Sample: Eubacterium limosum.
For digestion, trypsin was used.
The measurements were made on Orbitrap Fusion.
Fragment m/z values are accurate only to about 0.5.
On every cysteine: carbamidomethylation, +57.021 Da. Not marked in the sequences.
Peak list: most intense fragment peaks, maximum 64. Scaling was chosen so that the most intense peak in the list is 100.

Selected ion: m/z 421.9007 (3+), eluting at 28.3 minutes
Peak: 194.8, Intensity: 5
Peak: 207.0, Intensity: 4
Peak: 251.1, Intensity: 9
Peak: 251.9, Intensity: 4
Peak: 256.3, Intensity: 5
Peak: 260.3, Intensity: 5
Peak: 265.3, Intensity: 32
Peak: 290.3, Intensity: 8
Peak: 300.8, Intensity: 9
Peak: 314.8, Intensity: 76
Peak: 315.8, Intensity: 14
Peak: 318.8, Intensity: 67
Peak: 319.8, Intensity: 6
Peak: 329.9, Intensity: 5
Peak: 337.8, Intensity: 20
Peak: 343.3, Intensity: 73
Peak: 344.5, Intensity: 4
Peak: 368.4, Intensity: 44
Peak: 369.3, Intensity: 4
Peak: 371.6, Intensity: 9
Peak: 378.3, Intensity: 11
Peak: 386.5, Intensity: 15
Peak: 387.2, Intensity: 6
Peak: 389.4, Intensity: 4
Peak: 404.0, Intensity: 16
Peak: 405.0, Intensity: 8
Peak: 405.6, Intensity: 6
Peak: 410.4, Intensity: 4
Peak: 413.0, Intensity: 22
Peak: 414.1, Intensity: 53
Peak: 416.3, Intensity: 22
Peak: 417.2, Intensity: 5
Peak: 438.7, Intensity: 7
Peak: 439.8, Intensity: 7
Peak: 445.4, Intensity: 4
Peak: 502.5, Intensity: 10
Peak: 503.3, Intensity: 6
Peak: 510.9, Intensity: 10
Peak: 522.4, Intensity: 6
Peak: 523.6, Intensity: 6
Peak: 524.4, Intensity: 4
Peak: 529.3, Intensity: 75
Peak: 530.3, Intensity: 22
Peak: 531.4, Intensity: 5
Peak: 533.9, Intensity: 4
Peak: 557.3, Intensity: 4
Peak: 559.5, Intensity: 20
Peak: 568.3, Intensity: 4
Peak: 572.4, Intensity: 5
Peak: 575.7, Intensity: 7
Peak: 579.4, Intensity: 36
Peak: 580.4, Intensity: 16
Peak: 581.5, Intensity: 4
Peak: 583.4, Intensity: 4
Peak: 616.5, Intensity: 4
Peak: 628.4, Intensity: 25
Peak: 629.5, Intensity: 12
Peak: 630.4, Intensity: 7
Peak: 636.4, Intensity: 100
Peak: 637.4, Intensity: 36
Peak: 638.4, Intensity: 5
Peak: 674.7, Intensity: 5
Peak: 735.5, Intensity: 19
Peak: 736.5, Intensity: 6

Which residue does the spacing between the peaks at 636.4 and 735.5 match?
The spacing comes out at 99.1. That corresponds to valine (V), residue mass 99.1.

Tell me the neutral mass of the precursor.
M = (m/z − 1.00728) × 3 = 1262.680 Da.

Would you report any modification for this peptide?
No.

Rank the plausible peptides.
- RCVLVGGFDIK: high, 99%

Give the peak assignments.
260.3 y2
265.3 b4(2+)
290.3 y5(2+)
314.8 b5(2+)
318.8 y6(2+)
343.3 b6(2+)
368.4 y7(2+)
371.6 b7(2+)
416.3 b3
417.2 b3 iso1
445.4 b8(2+)
522.4 y4
529.3 b4
530.3 b4 iso1
559.5 b10(2+)
579.4 y5
580.4 y5 iso1
628.4 b5
629.5 b5 iso1
636.4 y6
637.4 y6 iso1
735.5 y7
736.5 y7 iso1

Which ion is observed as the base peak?
m/z: 636.4 | Ion: y6 | Description: the last 6 residues (GGFDIK), charge 1+

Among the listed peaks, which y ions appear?
y2, y4, y5, y6 and y7.

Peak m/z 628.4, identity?
You are looking at b5 at m/z 628.4, which corresponds to the first 5 residues (RCVLV), charge 1+.